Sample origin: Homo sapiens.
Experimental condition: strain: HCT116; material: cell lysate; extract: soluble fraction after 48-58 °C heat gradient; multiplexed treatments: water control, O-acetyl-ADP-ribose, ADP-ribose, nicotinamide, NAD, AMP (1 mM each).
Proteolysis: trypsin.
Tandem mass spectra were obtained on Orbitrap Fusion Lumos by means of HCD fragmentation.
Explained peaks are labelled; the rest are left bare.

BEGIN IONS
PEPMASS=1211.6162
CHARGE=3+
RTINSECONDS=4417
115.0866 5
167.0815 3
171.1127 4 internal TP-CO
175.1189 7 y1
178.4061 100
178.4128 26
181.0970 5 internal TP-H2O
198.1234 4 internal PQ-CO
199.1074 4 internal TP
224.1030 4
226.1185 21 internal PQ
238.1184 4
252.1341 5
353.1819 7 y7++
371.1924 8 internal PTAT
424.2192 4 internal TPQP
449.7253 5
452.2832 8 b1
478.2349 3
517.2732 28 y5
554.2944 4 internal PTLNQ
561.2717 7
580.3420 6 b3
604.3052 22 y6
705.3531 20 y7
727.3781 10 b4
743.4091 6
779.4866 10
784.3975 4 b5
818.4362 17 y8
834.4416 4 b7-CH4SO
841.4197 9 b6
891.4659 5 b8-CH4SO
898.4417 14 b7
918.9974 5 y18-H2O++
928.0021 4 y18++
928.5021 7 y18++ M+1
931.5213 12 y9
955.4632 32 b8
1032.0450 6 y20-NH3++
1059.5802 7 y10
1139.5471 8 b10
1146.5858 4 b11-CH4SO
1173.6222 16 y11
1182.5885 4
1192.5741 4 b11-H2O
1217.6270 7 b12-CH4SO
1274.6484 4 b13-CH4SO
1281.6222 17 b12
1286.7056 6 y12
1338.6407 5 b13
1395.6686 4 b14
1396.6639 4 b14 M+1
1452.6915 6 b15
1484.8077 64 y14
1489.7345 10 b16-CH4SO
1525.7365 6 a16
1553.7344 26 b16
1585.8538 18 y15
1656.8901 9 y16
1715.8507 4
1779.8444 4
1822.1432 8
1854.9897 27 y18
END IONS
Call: [TMTpro]-FGAM[Oxidation]GGGGPSAAGGGTPQPTATPTLNQLLTSPSSAR
Confidence: 0.99
Theoretical neutral mass: 3631.8225 Da | Precursor mass error: +1.2 ppm | Explained intensity: 73% | Bond coverage: 26 of 35 | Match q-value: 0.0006 | Residues whose order the peaks leave open: G2-A3, P9-S10, P17-Q18, P19-T20, P23-T24, P32-A35